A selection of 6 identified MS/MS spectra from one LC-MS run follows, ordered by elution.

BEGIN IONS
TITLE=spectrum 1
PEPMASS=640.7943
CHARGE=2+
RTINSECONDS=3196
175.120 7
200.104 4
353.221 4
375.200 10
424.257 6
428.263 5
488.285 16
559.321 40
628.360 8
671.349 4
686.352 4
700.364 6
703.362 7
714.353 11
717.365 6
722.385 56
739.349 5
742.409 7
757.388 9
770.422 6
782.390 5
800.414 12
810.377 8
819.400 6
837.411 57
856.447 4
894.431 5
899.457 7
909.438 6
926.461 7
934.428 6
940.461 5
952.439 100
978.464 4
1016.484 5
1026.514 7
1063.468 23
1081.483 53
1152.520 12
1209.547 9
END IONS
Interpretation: AGAEDDYALAER
Confidence in the match: 99%
Close rivals: n/a
Chemical formula: C53H81N15O22 | Precursor mass error: +4.7 ppm | Protein match: HEAT repeat-containing protein (BN1205_026320, B6KJ39) | Organism: Toxoplasma gondii
Fragment annotation:
175.120 y1
200.104 b3
375.200 y3
488.285 y4
559.321 y5
722.385 y6
819.400 y7-H2O
837.411 y7
934.428 y8-H2O
952.439 y8
1063.468 y9-H2O
1081.483 y9
1152.520 y10
1209.547 y11

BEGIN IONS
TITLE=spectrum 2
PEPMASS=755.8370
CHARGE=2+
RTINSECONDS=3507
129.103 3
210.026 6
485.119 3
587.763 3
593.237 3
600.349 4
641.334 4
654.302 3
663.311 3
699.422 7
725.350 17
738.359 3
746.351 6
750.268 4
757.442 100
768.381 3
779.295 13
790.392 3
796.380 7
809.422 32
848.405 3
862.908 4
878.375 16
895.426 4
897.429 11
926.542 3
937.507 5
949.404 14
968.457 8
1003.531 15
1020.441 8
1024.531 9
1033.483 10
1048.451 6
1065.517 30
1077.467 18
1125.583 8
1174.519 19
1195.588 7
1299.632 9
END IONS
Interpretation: AGDSDPATAAATFC(cam)R
Confidence in the match: 90%
Close rivals: n/a
Chemical formula: C61H95N19O24S | Precursor mass error: +5.1 ppm
Fragment annotation:
654.302 y5
725.350 y6
796.380 y7
897.429 y8
968.457 y9
1065.517 y10
Further peaks fit a co-eluting peptide: TFSPGAAVADC(cam)EER, charge 2, m/z 755.34; its peaks: y4 593.237, y7 878.375, y8 949.404, y9 1020.441, b11 1077.467, y11 1174.519

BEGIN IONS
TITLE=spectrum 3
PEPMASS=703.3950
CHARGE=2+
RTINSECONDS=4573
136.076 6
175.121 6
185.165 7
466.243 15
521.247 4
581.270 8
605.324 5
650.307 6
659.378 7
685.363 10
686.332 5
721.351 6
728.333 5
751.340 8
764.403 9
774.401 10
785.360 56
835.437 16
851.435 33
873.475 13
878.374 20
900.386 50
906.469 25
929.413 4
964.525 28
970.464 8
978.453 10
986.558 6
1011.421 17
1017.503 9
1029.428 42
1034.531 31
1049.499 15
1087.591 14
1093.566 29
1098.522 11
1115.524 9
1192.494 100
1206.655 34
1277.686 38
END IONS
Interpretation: KALELSYLNAQR
Confidence in the match: 99%
Close rivals: n/a
Chemical formula: C62H104N18O19 | Precursor mass error: +2.1 ppm | Protein match: Acyl-CoA thioester hydrolase, putative (BN1205_080980, A0A125YI82) | Organism: Toxoplasma gondii
Fragment annotation:
136.076 Imm-Y
175.121 y1
764.403 y6
851.435 y7
964.525 y8
1093.566 y9
1206.655 y10
1277.686 y11

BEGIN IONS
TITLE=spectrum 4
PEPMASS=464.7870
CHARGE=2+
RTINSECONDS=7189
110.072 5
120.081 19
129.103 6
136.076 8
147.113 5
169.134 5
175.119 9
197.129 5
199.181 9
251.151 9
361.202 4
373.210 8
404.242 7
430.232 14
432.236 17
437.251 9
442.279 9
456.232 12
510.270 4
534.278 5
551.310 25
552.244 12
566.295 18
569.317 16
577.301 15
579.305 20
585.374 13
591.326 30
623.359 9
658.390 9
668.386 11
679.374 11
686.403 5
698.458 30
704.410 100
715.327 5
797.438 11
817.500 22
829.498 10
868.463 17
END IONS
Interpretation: VMISPLLR
Confidence in the match: 90%
Close rivals: n/a
Chemical formula: C42H77N11O10S | Precursor mass error: +2.0 ppm | Protein match: Phosphoglycerate mutase family protein (TGRH88_000530, A0A7J6KGL8) | Organism: Toxoplasma gondii
Fragment annotation:
175.119 y1
510.270 b5-H2O
585.374 y5
623.359 b6-H2O
698.458 y6
829.498 y7

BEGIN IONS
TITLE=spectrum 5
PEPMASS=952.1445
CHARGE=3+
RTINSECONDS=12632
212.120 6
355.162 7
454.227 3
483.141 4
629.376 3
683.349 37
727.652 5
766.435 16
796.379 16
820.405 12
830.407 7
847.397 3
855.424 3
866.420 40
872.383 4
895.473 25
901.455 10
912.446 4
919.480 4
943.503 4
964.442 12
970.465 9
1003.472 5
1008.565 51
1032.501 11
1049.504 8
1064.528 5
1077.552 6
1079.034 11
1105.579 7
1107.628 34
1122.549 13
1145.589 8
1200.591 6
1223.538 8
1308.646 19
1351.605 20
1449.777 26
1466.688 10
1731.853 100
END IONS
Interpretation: NPGQTLSPSQIPGLLQC(cam)GWHPGEGAPR
Confidence in the match: 90%
Close rivals: n/a
Chemical formula: C124H192N38O38S | Precursor mass error: +4.8 ppm
Fragment annotation:
355.162 internal EGAP
683.349 y7
820.405 y8
866.420 y16++
1079.034 y20++
1105.579 b11-H2O
1122.549 y21++
1223.538 y11
1351.605 y12
1731.853 y16

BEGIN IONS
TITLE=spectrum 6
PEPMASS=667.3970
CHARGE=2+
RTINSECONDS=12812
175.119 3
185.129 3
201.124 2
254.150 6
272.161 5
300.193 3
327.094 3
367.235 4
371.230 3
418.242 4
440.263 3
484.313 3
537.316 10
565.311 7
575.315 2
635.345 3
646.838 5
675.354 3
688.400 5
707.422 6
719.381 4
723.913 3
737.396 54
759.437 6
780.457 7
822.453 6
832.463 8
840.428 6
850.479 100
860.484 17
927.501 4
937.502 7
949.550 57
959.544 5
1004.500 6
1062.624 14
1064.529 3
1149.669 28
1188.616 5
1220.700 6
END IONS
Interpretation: LASLVLATFGSVR
Confidence in the match: 99%
Close rivals: n/a
Chemical formula: C61H104N16O17 | Precursor mass error: +2.2 ppm | Protein match: Transmembrane protein (BN1205_058510, B9Q3N8) | Organism: Toxoplasma gondii
Fragment annotation:
175.119 y1
185.129 b2
201.124 internal SL
254.150 b3-H2O
272.161 b3
300.193 internal SLV
367.235 b4-H2O
371.230 internal ASLV
418.242 y4
484.313 b5
565.311 y5
719.381 y7-H2O
737.396 y7
832.463 y8-H2O
850.479 y8
949.550 y9
1062.624 y10
1149.669 y11
1220.700 y12

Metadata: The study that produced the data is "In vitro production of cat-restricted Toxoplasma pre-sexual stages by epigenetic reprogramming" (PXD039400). The study covers Homo sapiens and Toxoplasma gondii RH. Sample conditions: strain: RH AP2XII-1 mAID / AP2XI-2 mAID; material: infected human foreskin fibroblast cells; genotype: AP2XII-1 and AP2XI-2 conditional double knockdown (auxin-inducible degron); treatment: indole-3-acetic acid (AP2 depletion); time: 48 h; medium: DMEM with 10% fetal bovine serum. The protease used was trypsin. Analysis was carried out on Q Exactive HF.